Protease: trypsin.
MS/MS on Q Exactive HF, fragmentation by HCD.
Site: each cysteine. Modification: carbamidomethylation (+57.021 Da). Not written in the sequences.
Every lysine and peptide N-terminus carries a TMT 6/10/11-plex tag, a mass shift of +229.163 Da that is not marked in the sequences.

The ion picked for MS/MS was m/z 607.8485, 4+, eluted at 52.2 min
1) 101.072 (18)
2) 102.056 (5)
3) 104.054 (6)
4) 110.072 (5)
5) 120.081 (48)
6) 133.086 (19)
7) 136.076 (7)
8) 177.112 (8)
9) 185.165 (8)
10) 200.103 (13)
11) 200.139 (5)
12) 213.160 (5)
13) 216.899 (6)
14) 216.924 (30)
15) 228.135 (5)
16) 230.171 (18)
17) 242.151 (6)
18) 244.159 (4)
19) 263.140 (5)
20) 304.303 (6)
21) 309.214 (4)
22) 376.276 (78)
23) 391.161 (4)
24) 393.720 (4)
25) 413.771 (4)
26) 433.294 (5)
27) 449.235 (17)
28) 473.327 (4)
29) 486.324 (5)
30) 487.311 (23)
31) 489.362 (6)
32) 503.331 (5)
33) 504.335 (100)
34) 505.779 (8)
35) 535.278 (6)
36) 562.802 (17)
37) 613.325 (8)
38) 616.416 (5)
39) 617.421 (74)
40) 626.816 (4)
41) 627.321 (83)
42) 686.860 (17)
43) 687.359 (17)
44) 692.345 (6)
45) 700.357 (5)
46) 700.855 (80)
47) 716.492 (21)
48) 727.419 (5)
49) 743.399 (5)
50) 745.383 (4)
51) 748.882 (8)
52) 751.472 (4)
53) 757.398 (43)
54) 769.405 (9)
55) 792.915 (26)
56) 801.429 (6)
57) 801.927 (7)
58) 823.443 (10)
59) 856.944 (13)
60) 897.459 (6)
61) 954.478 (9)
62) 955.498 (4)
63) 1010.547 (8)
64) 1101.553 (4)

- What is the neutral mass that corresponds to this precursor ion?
  The neutral mass is 2427.365 Da, from (m/z − 1.00728) × 4.

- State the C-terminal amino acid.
  Lysine (K).

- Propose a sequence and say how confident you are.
  DLSSHQLNEFLAQVLQK (99%)

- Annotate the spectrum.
  y1 (376.28), y2 (504.34), y3 (617.42), y3++ (309.21), y4 (716.49), b5 (769.41), b6 (897.46), b6++ (449.24), b7 (1010.55), b7++ (505.78), b8++ (562.80), b9++ (627.32), b10++ (700.86), b11++ (757.40), b12++ (792.92), b13++ (856.94), y2-H2O (486.32), y2-NH3 (487.31), y2-NH3++ (244.16), b10-NH3++ (692.35), b11-NH3++ (748.88), internal VL-CO (185.17), internal AQ (200.10), internal LN-CO (200.14), internal VL (213.16), internal LN (228.14), internal QL (242.15), internal NEF (391.16), immonium Q (101.07), immonium E (102.06), immonium H (110.07), immonium F (120.08), tag ion (230.17)